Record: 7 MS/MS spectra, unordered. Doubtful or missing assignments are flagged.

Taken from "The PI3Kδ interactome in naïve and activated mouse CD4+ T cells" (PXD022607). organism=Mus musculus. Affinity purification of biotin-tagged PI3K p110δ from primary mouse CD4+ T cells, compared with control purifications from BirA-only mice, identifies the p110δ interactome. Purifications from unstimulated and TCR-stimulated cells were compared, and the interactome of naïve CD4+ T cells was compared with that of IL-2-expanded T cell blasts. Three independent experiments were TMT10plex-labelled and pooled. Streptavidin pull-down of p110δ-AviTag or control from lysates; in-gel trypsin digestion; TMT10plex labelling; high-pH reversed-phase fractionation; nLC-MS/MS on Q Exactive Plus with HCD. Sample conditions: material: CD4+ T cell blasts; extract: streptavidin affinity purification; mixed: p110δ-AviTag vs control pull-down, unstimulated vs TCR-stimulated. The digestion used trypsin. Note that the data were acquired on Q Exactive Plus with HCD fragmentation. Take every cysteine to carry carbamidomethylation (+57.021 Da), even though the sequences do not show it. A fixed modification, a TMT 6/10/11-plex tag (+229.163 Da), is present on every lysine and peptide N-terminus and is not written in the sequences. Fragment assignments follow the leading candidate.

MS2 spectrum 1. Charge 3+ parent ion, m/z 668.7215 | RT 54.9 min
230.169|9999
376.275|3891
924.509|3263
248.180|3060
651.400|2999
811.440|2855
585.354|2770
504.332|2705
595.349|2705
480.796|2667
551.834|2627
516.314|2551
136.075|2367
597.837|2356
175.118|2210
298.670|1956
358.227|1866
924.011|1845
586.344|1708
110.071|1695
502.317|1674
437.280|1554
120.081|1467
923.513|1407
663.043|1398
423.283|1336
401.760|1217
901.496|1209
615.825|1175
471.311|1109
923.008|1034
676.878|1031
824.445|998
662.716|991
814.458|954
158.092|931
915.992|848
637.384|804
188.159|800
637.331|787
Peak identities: 120.081 imm(F), 136.075 imm(Y), 230.169 tag ion, 376.275 y1, 401.760 b3++, 437.280 b4++, 480.796 b5++, 504.332 y2, 516.314 b6++, 551.834 b7++, 586.344 b8-H2O++, 595.349 b8++, 651.400 y3, 662.716 p-NH3+++, 676.878 b9++, 814.458 y4, 901.496 y5
Rank 1: SKQASAASYFQK picked at isotope +1
ID confidence: firm, 99%
Measured neutral mass: 2003.143 Da (M+1 peak)

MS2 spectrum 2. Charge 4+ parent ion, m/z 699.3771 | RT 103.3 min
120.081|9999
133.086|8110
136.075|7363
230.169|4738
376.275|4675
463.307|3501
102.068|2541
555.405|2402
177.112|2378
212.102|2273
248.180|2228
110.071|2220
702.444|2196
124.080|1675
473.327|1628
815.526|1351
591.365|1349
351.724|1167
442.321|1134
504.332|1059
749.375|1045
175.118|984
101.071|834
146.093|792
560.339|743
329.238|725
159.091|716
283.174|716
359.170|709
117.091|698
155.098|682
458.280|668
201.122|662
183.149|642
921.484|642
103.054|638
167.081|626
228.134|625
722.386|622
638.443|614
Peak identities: 101.071 imm(Q), 120.081 imm(F), 230.169 tag ion, 329.238 b1, 359.170 internal PNF, 376.275 y1, 442.321 b2, 463.307 y2, 555.405 b3, 591.365 y3, 638.443 b4-CH4SO, 702.444 b4, 815.526 b5, 921.484 y6
Rank 1: VILM[Oxidation]LLDNLDPNFQSDQQSK picked at isotope +2
ID confidence: good, 85%
Lower-ranked matches: other (speculative, 15%)
Measured neutral mass: 2793.479 Da (M+2 peak)

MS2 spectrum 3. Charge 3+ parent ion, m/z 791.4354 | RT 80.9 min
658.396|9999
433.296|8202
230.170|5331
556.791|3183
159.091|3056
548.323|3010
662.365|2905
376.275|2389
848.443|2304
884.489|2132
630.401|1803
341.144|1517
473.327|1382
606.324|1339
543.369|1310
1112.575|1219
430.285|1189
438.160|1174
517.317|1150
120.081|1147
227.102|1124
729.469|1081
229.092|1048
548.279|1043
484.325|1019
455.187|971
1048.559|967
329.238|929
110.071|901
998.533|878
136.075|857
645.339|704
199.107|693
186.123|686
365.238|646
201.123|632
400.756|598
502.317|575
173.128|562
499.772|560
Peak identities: 159.091 imm(W), 173.128 internal IS-CO, 199.107 internal PE-CO, 201.123 internal IS, 227.102 internal PE, 229.092 internal NN, 230.170 tag ion, 329.238 b1, 341.144 internal PEN, 376.275 y1, 430.285 b2, 433.296 y2, 455.187 internal PENN, 543.369 b3, 548.323 y3, 630.401 a4, 645.339 y4-NH3, 658.396 b4, 662.365 y4, 848.443 y5, 884.489 b6, 998.533 b7, 1048.559 y7, 1112.575 b8
Rank 1: VTIDPENNVISIWNN[Deamidated]GK
ID confidence: firm, 99%
Measured neutral mass: 2371.284 Da

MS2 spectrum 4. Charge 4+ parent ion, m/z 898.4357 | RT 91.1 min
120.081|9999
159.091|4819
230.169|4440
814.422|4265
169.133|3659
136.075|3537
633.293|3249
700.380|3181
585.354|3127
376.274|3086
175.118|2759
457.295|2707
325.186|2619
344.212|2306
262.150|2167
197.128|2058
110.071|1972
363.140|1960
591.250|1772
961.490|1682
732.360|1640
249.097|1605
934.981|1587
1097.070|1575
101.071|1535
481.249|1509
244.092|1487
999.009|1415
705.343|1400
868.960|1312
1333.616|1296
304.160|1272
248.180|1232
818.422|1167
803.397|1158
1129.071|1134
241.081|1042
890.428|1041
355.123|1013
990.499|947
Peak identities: 101.071 imm(Q), 120.081 imm(F), 136.075 imm(Y), 169.133 internal PV-CO, 175.118 y1, 197.128 internal PV, 230.169 tag ion, 244.092 internal QD, 304.160 y2, 325.186 internal PVQ, 344.212 b1, 457.295 b2, 585.354 b3, 700.380 b4, 814.422 b5, 961.490 b6, 1129.071 y16++, 1333.616 b9
Rank 1: NLQDNFQEDPVQMSM[Oxidation]IIYN[Deamidated]CLKEER picked at isotope +1
ID confidence: tentative, 55%
Lower-ranked matches: NLQDNFQEDPVQ[Deamidated]MSM[Oxidation]IIYNCLKEER picked at isotope +1 (speculative, 25%); NLQDNFQEDPVQMSM[Oxidation]IIYNCLKEER picked at isotope +2 (speculative, 5%); other (speculative, 15%)
Measured neutral mass: 3589.714 Da (M+1 peak)

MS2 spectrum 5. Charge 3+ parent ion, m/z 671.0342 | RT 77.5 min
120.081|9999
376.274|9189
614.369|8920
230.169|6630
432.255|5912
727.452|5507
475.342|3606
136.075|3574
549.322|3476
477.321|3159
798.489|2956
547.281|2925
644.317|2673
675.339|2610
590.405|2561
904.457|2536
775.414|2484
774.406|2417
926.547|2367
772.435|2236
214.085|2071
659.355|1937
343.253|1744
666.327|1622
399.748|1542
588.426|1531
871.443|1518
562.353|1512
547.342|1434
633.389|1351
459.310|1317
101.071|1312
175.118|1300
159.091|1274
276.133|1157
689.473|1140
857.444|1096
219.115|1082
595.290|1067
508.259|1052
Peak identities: 101.071 imm(Q), 120.081 imm(F), 230.169 tag ion, 376.274 y1, 475.342 y2, 588.426 y3, 644.317 b5, 871.443 b7
Rank 1: ADGGNLNFEFQIVK picked at isotope +1
ID confidence: tentative, 45%
Lower-ranked matches: ADGGNLNFEFQ[Deamidated]IVK (speculative, 25%); other (speculative, 30%)
Measured neutral mass: 2010.081 Da (M+1 peak)

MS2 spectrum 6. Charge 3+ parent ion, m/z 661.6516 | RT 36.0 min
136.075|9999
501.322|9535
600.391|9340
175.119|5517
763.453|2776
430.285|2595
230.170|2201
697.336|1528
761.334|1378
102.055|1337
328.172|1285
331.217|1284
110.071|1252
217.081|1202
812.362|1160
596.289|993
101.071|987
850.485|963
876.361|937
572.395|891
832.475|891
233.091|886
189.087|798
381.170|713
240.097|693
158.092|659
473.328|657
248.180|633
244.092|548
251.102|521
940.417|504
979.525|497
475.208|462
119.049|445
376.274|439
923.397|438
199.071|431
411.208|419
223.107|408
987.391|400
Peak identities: 101.071 imm(Q), 102.055 imm(E), 110.071 imm(H), 136.075 imm(Y), 158.092 y1-NH3, 175.119 y1, 189.087 internal SE-CO, 199.071 internal SE-H2O, 217.081 internal SE, 223.107 internal YS-CO, 230.170 tag ion, 233.091 internal YS-H2O, 244.092 internal QD, 251.102 internal YS, 328.172 y2, 331.217 b1, 381.170 y6++, 411.208 y3-CH4SO, 430.285 b2, 473.328 a3, 475.208 y3, 501.322 b3, 572.395 a4, 596.289 y5-CH4SO, 600.391 b4, 697.336 y6-CH4SO, 761.334 y6, 763.453 b5, 812.362 y7-CH4SO, 832.475 b6-H2O, 850.485 b6, 876.361 y7, 940.417 y8-CH4SO, 979.525 b7, 987.391 y8-NH3
Rank 1: TVAVYSEQDTGQM[Oxidation]H[Oxidation]R
ID confidence: good, 90%
Measured neutral mass: 1981.933 Da

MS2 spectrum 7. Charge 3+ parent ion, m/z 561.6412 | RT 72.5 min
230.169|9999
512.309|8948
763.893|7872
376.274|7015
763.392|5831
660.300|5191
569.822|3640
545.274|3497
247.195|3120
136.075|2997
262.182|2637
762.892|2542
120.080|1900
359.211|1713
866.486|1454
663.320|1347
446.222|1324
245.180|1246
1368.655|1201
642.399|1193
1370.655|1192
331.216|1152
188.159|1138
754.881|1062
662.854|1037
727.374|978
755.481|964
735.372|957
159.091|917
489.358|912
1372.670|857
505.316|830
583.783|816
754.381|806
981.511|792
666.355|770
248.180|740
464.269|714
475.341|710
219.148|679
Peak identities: -
Rank 1: no confident match
Measured neutral mass: 1681.902 Da